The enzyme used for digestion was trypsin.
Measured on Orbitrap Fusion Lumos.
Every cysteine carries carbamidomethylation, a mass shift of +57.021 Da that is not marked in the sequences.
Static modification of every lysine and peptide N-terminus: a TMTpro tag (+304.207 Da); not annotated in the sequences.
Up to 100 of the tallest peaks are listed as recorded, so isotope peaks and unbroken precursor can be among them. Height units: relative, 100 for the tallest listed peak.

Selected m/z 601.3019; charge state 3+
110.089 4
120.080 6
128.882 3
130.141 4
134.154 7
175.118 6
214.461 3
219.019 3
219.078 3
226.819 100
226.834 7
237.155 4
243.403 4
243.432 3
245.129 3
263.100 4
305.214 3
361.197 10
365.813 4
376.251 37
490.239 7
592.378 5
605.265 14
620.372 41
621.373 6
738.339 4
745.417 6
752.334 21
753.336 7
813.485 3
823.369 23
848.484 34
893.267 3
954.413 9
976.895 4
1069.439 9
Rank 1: APFLDMAFDEWR
Conf.: 99%
Calculated mass: 1800.8830 Da
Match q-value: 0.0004
Measured neutral mass: 1800.884 Da
Annotated peaks: b3 (620.37), b1 (376.25), b5 (848.48), y6 (823.37), y5 (752.33), y4 (605.27), y2 (361.20), y7 (954.41), y8 (1069.44), y3 (490.24), y5+i (753.34), reporter (134.15), b3+i (621.37), imm(F) (120.08), y1 (175.12), a3 (592.38), FD internal (263.10), reporter (130.14), intact tag (305.21), PF internal (245.13)